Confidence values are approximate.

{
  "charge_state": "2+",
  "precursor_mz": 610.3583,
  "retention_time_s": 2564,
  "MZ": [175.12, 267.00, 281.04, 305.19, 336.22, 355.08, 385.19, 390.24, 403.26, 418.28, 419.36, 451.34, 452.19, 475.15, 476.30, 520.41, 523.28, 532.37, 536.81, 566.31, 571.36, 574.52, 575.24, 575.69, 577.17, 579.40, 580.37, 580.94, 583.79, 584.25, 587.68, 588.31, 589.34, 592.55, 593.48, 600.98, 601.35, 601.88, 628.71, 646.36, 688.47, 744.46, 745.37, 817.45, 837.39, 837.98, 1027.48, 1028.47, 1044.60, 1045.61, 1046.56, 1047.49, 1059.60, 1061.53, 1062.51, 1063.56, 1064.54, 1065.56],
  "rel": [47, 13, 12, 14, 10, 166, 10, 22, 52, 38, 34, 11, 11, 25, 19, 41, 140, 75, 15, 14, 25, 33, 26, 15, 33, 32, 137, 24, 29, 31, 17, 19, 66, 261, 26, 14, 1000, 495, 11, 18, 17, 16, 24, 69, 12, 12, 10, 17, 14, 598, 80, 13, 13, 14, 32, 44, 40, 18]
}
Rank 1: (tmtpro)-LRNEIDR
Reliability: low, 50%
Other candidates: (tmtpro)-GLRGELDR (low, 40%)
More than one sequence is compatible with the scan.
Peaks accounted for, assuming the first: 175.12: y1+, 390.24: a1+, 403.26: y3+, 418.28: b1+, 523.28: b6++, 532.37: y4+, 574.52: b2+, 601.35: precursor-H2O++, 817.45: b4+, 1045.61: b6+, 1046.56: b6+ M+1

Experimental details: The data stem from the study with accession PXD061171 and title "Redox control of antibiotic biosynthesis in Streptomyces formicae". Taxon: Streptomyces formicae. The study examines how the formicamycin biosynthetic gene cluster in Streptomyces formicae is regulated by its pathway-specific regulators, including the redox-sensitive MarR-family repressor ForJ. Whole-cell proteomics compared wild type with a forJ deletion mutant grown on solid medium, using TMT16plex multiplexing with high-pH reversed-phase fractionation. Sample conditions: material: whole-cell biomass; medium: SFM agar; time: 5 days growth. The sample was digested using trypsin. For these measurements the instrument was Orbitrap Eclipse and fragmentation was done by CID. Expect fragment mass errors of up to 0.5 m/z.